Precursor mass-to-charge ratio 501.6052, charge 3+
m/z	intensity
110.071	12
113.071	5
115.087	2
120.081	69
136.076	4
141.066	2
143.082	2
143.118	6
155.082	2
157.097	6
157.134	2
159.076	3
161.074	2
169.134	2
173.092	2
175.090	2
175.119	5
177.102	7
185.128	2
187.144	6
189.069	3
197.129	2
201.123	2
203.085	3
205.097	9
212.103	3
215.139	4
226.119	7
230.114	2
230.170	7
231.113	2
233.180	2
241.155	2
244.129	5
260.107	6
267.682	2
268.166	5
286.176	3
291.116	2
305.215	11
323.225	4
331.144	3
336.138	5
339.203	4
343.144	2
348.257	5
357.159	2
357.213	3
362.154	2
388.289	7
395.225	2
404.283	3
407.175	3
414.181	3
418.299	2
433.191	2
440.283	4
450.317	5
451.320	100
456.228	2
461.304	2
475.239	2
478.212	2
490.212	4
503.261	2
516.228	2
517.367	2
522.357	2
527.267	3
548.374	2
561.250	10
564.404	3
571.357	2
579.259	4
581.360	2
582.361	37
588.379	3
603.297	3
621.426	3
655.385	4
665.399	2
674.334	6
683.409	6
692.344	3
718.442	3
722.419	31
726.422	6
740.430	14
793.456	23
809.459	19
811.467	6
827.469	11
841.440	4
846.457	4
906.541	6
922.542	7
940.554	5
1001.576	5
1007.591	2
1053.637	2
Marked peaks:
m/z 451.320: y1 +K[TMTpro]
m/z 582.361: y2 +M
m/z 683.409: y3 +T
m/z 740.430: y4 +G
m/z 811.467: y5 +A
m/z 205.097: b2 +FG
m/z 336.138: b3 +M
m/z 407.175: b4 +A
m/z 478.212: b5 +A
m/z 579.259: b6 +T
m/z 692.344: b7 +L
m/z 665.399: y3-H2O
m/z 722.419: y4-H2O
m/z 793.456: y5-H2O
m/z 906.541: y6-H2O
m/z 1007.591: y7-H2O
m/z 561.250: b6-H2O
m/z 674.334: b7-H2O
m/z 177.102: a2
m/z 115.087: int. AA-CO
m/z 141.066: int. GT-H2O
m/z 143.082: int. AA
m/z 155.082: int. AT-H2O
m/z 157.134: int. LA-CO
m/z 159.076: int. GT
m/z 161.074: int. GM-CO
m/z 173.092: int. AT
m/z 175.090: int. MA-CO
m/z 185.128: int. LA
m/z 187.144: int. TL-CO
m/z 189.069: int. GM
m/z 197.129: int. TL-H2O
m/z 203.085: int. MA
m/z 212.103: int. AGT-H2O
m/z 215.139: int. TL
m/z 226.119: int. AAT-H2O
m/z 230.114: int. AGT
m/z 244.129: int. AAT
m/z 260.107: int. GMA
m/z 268.166: int. ATL-H2O
m/z 286.176: int. ATL
m/z 331.144: int. GMAA
m/z 357.213: int. AATL
m/z 120.081: imm F
m/z 305.215: tag ion
Top candidate: FGMAATLAGTMK[TMTpro] (0.99)
Elemental formula: C60[13C]7H112N14[15N]2O18S2 | Theoretical neutral mass: 1501.7957 Da | Mass error: -1.3 ppm | Intensity explained: 67% | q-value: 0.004 | Measured neutral mass: 1501.794 Da | Stretches of unproven order: F1-G2

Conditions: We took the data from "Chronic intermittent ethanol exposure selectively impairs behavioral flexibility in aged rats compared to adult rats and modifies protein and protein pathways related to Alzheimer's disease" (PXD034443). Sample origin: Rattus norvegicus. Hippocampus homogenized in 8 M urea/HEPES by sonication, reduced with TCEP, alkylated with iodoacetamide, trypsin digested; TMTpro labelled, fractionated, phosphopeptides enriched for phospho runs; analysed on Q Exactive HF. Experimental condition: material: hippocampus; time: young adult (8 weeks old at start); tmt mix: ethanol gavage and water gavage rats; fraction: 12. Enzyme used for proteolysis: trypsin. Spectra from Q Exactive HF.